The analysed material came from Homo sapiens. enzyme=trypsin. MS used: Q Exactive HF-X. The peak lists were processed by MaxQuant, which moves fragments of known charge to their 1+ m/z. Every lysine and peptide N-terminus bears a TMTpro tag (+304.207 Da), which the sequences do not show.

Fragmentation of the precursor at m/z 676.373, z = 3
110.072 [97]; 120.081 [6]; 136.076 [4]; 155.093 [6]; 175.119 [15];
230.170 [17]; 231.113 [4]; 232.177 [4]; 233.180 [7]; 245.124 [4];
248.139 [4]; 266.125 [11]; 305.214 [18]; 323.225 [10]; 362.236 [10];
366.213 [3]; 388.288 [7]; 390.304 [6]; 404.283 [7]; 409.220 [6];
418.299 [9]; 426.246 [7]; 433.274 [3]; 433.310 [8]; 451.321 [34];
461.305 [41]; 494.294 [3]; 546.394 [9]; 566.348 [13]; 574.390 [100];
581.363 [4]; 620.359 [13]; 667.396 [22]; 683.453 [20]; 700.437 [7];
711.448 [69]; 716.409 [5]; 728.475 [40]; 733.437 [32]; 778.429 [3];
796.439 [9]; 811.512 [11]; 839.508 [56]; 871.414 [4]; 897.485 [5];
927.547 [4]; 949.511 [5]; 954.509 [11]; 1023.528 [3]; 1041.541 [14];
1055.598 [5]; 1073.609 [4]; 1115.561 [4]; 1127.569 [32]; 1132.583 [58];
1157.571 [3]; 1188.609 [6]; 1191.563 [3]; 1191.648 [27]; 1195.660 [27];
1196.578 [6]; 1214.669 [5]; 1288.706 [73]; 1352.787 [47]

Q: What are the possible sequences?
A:
1) GVLHQFSGTETN[+0.9840]K: 0.99

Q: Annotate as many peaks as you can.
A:
imm. H 110.072
imm. F 120.081
internal-HQ 266.125
tag ion 305.214
b1 362.236
a2 433.310
y1 451.321
b2 461.305
a3 546.394
y2 566.348
b3 574.390
y3 667.396
a4 683.453
b4 711.448
y4-H2O 778.429
y4 796.439
a5 811.512
b5 839.508
y5 897.485
y6 954.509
y7-H2O 1023.528
y7 1041.541
b7-H2O 1055.598
b7 1073.609
y8 1188.609

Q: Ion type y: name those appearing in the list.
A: y1, y2, y3, y4, y5, y6, y7 and y8.

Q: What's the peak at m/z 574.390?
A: The annotation at m/z 574.390 is b3, which stands for the first 3 residues (GVL), charge 1+.

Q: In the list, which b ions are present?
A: b1, b2, b3, b4, b5 and b7.

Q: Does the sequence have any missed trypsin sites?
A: Zero.